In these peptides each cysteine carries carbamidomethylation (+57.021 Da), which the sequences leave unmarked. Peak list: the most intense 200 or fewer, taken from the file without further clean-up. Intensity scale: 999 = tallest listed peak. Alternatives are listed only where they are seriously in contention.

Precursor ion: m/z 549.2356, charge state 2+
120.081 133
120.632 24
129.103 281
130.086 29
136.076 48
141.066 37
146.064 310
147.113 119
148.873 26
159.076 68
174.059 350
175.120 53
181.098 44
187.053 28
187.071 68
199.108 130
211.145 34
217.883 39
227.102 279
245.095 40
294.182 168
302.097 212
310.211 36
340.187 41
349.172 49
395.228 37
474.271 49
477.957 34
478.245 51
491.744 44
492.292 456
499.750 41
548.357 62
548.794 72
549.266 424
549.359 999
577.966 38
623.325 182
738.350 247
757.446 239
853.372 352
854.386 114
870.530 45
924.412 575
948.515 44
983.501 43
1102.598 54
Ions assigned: 924.412 = y8; 853.372 = y7; 174.059 = b1; 146.064 = a1; 129.103 = y1-H2O; 738.350 = y6; 302.097 = int. ADD; 623.325 = y5; 294.182 = y2; 120.081 = Imm-F; 199.108 = int. PT; 147.113 = y1; 187.071 = int. AD; 159.076 = int. AD-CO; 474.271 = y4-H2O; 181.098 = int. PT-H2O; 245.095 = b2; 395.228 = y3; 130.086 = y1-NH3
Peptide matches:
  (+42.01)-MADDMPTFK, high, 99%
Molecular formula: C47H72N10O16S2 | Calculated mass: 1096.4569 Da | Matched intensity: 50% | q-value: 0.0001 | Protein: GTP-binding nuclear protein (RAN, A0A0S2MU10) | Taxon: Spodoptera frugiperda | Residues the ladder does not order: M5-P6

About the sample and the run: Species in the dataset: Spodoptera frugiperda and Trichoplusia ni. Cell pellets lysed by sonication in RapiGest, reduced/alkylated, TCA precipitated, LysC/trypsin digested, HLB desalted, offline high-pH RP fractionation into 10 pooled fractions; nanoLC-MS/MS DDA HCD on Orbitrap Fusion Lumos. The peptides come from proteins digested with trypsin. Fragments with a clear isotope pattern were recalculated as singly charged ions.